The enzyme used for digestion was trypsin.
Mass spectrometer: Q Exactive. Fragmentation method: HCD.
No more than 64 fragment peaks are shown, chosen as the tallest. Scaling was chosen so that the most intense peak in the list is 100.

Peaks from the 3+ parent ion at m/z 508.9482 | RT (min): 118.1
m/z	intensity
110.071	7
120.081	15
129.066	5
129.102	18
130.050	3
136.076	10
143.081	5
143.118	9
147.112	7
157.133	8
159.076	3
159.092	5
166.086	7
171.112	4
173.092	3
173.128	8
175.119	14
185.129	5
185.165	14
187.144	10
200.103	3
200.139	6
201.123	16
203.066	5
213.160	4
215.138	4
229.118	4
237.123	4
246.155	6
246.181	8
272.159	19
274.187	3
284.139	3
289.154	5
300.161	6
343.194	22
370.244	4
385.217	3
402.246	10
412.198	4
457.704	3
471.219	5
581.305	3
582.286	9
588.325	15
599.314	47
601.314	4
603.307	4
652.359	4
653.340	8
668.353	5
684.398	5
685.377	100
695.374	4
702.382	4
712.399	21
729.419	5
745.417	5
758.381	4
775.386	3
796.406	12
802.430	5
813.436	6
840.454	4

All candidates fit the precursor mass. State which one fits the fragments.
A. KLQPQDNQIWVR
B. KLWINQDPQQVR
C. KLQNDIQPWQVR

Answer: C
Matching the b and y ions to the spectrum gives 3 for A, 3 for B and 12 for C.

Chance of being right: 99%
Fragment annotation: 159.09 -> imm W | 175.12 -> y1 | 201.12 -> int DI-CO | 229.12 -> int DI | 274.19 -> y2 | 284.14 -> int PW | 300.16 -> b5++ | 343.19 -> y5++ | 370.24 -> b3 | 385.22 -> y3-NH3 | 402.25 -> y3 | 412.20 -> int QPW | 471.22 -> int LQND | 581.31 -> b5-H2O | 582.29 -> b5-NH3 | 588.33 -> y4 | 599.31 -> b5 | 668.35 -> y5-NH3 | 685.38 -> y5 | 695.37 -> b6-NH3 | 712.40 -> b6 | 796.41 -> y6-NH3 | 813.44 -> y6 | 840.45 -> b7